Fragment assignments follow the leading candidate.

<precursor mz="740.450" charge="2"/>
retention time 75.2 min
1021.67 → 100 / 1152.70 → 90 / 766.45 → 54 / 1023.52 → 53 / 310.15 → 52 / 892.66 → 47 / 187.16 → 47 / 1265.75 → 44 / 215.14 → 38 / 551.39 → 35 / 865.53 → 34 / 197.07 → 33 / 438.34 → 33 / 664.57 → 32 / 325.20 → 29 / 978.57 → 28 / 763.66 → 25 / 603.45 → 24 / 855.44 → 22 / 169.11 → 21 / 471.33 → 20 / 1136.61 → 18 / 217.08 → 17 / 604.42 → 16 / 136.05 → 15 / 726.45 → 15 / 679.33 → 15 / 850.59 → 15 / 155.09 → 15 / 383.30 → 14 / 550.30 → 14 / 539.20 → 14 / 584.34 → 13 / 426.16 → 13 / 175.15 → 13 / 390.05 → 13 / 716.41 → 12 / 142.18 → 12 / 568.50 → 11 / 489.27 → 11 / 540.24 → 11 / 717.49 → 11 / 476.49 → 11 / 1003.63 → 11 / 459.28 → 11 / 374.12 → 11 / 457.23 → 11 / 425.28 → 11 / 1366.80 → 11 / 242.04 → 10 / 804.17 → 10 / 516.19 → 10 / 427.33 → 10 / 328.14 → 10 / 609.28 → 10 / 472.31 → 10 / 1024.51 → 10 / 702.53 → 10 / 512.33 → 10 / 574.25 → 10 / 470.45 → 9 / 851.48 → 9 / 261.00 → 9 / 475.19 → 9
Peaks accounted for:
ion	m/z
y1 +K(+8)	155.09
y3 +GL	325.20
y4 +L	438.34
y5 +L	551.39
y6 +L	664.57
y7 +V	763.66
y8 +E	892.66
y9 +E	1021.67
y10 +M	1152.70
y11 +L	1265.75
y12 +T	1366.80
b2 +LT	215.14
b3 +L	328.14
b4 +M	459.28
y9-H2O	1003.63
b2-H2O	197.07
b3-H2O	310.15
a2	187.16
Match: LTLMEEVLLLGLK(+8) (prob. 0.99)
Mods: a heavy SILAC label on K13; Monoisotopic mass: 1478.8873 Da; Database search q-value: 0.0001; Order not fixed by the main ion series: G11-L12

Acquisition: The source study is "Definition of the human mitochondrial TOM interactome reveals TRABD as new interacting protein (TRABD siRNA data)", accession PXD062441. Sample organism: Homo sapiens. Recorded for this sample: strain: HEK293 Flp-In T-REx; material: whole cell lysate; medium: SILAC DMEM high glucose with 10% dialyzed FBS; time: 72 h after siRNA transfection; silac mix: TRABD siRNA versus non-targeting siRNA. The sample was digested using trypsin. The fragmentation method was HCD, and the measurements were made on Orbitrap Ascend. Fragment m/z values are accurate only to about 0.5.